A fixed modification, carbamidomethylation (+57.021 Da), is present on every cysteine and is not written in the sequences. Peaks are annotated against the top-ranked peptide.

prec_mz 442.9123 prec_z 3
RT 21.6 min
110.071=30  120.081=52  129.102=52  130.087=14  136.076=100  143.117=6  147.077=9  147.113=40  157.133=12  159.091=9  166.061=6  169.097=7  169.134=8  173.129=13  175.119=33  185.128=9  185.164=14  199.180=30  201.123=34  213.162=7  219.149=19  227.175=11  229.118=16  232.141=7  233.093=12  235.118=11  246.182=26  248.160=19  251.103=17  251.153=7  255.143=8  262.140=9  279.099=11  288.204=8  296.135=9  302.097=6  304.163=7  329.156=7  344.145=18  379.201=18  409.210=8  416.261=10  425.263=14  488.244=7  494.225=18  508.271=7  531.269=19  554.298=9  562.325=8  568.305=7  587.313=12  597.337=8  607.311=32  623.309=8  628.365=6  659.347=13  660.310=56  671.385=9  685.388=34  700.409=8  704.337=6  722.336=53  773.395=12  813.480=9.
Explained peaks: y1 = 147.113 | y2 = 246.182 | y6 = 628.365 | y7 = 685.388 | y8 = 813.480 | b2 = 229.118 | y1-18 = 129.102 | y1-17 = 130.087 | a2 = 201.123
Best candidate: VEGDLKGPGIDVK
Conf.: very high, 99%
Chemical formula: C58H99N15O20
Monoisotopic mass: 1325.7191 Da
Backbone bonds with an ion: 6 of 12
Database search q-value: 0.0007
Taxon: Bos taurus
Order taken from the database: V1-E2, G3-L5, P8-D11

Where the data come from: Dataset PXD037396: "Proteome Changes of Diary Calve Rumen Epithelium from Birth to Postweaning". Sample source (organism): Bos taurus. Experimental condition: strain: Holstein; material: rumen epithelium. Digestion of the proteins employed trypsin. Fragmentation was carried out by HCD, with Q Exactive HF as the instrument.